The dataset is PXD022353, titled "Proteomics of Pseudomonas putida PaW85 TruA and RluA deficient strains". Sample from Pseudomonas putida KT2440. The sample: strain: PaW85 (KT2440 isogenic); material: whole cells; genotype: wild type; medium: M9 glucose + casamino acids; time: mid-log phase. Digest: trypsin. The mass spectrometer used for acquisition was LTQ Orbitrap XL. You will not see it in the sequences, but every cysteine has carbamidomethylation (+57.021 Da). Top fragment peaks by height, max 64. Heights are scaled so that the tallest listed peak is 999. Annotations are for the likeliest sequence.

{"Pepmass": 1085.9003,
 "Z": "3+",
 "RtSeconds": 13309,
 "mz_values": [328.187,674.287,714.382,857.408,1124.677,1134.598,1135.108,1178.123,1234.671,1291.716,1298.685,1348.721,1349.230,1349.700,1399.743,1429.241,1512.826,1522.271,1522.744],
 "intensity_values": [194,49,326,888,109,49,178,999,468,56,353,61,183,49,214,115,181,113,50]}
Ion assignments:
y11 1298.685
y12 1399.743
y13 1512.826
y20++ 1134.598
y21++ 1178.123
y22++ 1234.671
y24++ 1348.721
b3 328.187
b6 674.287
y20++ isotope 1135.108
y24++ isotope 1349.230
Peptide: LVDACDLISNDATLQIITPKDEEGLEIIR with an M+1 precursor
Confidence in the match: good
Other candidates: LVDACDIIDSDATLQIITPKDEEGLEIIR, speculative
Mods: only the fixed ones | Theoretical neutral mass: 3253.6752 Da | Intensity explained: 63% | Measured neutral mass: 3254.679 Da (M+1 peak)